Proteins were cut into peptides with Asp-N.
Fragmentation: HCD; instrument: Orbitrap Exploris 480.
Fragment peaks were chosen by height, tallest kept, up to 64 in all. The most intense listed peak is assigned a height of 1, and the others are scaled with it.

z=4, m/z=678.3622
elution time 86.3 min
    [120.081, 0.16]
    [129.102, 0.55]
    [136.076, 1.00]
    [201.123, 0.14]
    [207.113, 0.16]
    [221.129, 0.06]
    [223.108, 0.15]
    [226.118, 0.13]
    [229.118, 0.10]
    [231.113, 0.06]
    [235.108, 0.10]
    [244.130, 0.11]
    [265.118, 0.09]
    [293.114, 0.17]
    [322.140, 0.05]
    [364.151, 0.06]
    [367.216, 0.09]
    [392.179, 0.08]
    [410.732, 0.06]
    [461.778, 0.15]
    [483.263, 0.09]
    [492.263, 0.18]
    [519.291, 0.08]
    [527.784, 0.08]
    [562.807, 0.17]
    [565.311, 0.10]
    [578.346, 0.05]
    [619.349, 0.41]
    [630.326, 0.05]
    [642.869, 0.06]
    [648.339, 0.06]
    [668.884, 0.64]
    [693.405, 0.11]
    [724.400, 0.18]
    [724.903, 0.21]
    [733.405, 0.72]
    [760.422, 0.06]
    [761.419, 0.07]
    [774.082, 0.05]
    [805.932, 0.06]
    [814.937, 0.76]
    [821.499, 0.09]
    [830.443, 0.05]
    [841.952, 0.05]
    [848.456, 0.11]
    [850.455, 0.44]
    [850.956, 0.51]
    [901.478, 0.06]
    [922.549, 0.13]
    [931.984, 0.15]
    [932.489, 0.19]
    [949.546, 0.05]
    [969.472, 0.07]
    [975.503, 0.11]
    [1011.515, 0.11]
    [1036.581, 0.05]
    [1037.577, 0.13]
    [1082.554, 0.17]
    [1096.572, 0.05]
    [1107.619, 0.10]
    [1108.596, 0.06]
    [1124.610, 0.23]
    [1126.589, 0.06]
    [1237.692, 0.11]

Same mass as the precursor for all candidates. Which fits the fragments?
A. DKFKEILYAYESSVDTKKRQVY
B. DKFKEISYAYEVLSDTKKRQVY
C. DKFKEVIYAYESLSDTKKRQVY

The answer is B. Matched fragment ions of the b and y series: 14 for A, 25 for B and 15 for C.

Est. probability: 90%
Peak annotations:
| m/z | ion |
|---|---|
| 120.081 | F immonium |
| 136.076 | Y immonium |
| 201.123 | IS internal |
| 207.113 | YA-28 internal |
| 226.118 | b2-18 |
| 229.118 | EV internal |
| 235.108 | YA internal |
| 244.130 | b2 |
| 265.118 | YE-28 internal |
| 293.114 | YE internal |
| 322.140 | SYA internal |
| 364.151 | AYE internal |
| 392.179 | y3-17 |
| 461.778 | y7^2 |
| 519.291 | b4 |
| 562.807 | y9^2 |
| 565.311 | y4 |
| 619.349 | y10^2 |
| 630.326 | b5-18 |
| 648.339 | b5 |
| 668.884 | y11^2 |
| 693.405 | y5 |
| 724.400 | y12-18^2 |
| 724.903 | y12-18^2 isotope |
| 733.405 | y12^2 |
| 761.419 | b6 |
| 774.082 | y19^3 |
| 805.932 | y13-18^2 |
| 814.937 | y13^2 |
| 821.499 | y6 |
| 830.443 | b7-18 |
| 848.456 | b7 |
| 850.455 | y14^2 |
| 850.956 | y14^2 isotope |
| 922.549 | y7 |
| 931.984 | y15^2 |
| 932.489 | y15^2 isotope |
| 975.503 | y16^2 |
| 1011.515 | b8 |
| 1037.577 | y8 |
| 1082.554 | b9 |
| 1096.572 | y18^2 |
| 1124.610 | y9 |
| 1237.692 | y10 |